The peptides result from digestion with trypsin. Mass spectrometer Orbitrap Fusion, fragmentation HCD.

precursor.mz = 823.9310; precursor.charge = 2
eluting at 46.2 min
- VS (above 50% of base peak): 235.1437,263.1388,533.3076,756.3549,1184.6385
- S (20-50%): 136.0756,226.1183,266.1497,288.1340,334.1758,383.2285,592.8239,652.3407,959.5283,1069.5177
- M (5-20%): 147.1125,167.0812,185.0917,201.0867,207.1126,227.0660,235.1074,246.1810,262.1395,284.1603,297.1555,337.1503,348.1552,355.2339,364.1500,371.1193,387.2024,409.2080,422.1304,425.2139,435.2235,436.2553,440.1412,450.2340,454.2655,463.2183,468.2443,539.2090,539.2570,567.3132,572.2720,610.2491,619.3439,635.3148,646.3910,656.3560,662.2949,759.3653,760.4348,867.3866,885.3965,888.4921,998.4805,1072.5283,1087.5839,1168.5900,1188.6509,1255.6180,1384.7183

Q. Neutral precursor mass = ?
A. 1645.847 Da. Working: subtract the proton mass 1.00728 from the m/z, then multiply by 2.

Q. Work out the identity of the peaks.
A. 147.1125 y(1) +K; 246.1810 y(2) +V; 436.2553 y(3) +W[Trp->Kynurenin]; 533.3076 y(4) +P; 646.3910 y(5) +I; 760.4348 y(6) +N; 888.4921 y(7) +Q; 959.5283 y(8) +A; 1087.5839 y(9) +Q; 1184.6385 y(10) +P; 592.8239 y(10)^2; 1384.7183 y(12) +AE; 263.1388 b(2) +VY; 334.1758 b(3) +A; 463.2183 b(4) +E; 759.3653 b(7) +PQA; 235.1437 a(2); 435.2235 a(4); 201.0867 int. AE; 207.1126 int. YA-28; 226.1183 int. PQ; 235.1074 int. YA; 288.1340 int. PW[Trp->Kynurenin]; 297.1555 int. PQA; 364.1500 int. YAE; 387.2024 int. PW[Trp->Kynurenin]V; 425.2139 int. PQAQ; 539.2570 int. PQAQN; 652.3407 int. PQAQNI; 136.0756 immonium Y

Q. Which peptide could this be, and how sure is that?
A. VYAEPQAQNIPW[Trp->Kynurenin]VK
Posterior probability: 90%

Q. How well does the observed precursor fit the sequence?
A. The mass error is +0.6 ppm, as the calculated m/z is 823.9305.

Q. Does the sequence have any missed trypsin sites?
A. Zero missed sites.